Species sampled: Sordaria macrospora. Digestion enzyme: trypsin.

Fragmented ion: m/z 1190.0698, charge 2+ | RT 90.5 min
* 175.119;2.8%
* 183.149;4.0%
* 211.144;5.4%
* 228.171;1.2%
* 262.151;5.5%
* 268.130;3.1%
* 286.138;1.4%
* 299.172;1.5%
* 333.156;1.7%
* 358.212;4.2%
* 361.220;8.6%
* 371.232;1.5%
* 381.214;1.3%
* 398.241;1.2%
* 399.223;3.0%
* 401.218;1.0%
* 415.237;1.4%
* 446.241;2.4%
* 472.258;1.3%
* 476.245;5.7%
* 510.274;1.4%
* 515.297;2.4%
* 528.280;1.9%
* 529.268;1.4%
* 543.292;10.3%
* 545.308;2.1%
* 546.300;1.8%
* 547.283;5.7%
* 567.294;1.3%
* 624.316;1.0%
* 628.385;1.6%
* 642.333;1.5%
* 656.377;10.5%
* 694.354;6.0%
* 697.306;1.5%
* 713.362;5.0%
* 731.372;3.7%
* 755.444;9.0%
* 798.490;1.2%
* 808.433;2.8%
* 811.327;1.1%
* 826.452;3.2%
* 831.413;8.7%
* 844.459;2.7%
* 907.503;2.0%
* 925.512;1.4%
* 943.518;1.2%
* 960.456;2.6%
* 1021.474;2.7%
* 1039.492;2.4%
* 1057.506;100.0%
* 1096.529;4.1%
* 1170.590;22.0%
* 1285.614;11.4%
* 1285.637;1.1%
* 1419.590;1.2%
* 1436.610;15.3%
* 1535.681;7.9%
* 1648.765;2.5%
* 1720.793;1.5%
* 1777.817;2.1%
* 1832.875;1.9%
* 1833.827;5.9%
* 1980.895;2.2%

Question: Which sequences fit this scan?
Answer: {"STPLFGGAIVC[+47.9847]DLPEHFADVSR": "90%"}

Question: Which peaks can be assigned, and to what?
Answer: 175.119: y1 | 262.151: y2 | 361.220: y3 | 476.245: y4 | 547.283: y5 | 694.354: y6 | 831.413: y7 | 960.456: y8 | 1057.506: y9 | 1170.590: y10 | 1285.614: y11 | 1436.610: y12 | 1535.681: y13 | 1648.765: y14 | 1833.827: y17 | 1980.895: y18 | 286.138: b3 | 399.223: b4 | 731.372: b8 | 844.459: b9 | 943.518: b10 | 529.268: y5-H2O | 1039.492: y9-H2O | 1419.590: y12-NH3 | 268.130: b3-H2O | 381.214: b4-H2O | 528.280: b5-H2O | 713.362: b8-H2O | 826.452: b9-H2O | 925.512: b10-H2O | 371.232: a4 | 183.149: PL-CO internal | 211.144: PL internal | 299.172: GGAI internal | 333.156: FGGA internal | 358.212: PLF internal | 415.237: PLFG internal | 472.258: PLFGG internal | 543.292: PLFGGA internal

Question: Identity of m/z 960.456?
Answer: That peak, m/z 960.456, is y8: the last 8 residues (EHFADVSR), charge 1+.

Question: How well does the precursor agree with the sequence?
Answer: We calculate m/z 1190.0679, so the error is +1.6 ppm.

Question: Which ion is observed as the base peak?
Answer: m/z 1057.506 is assigned as y9, that is, the last 9 residues (PEHFADVSR), charge 1+.

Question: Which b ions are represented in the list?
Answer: b3, b4, b8, b9 and b10.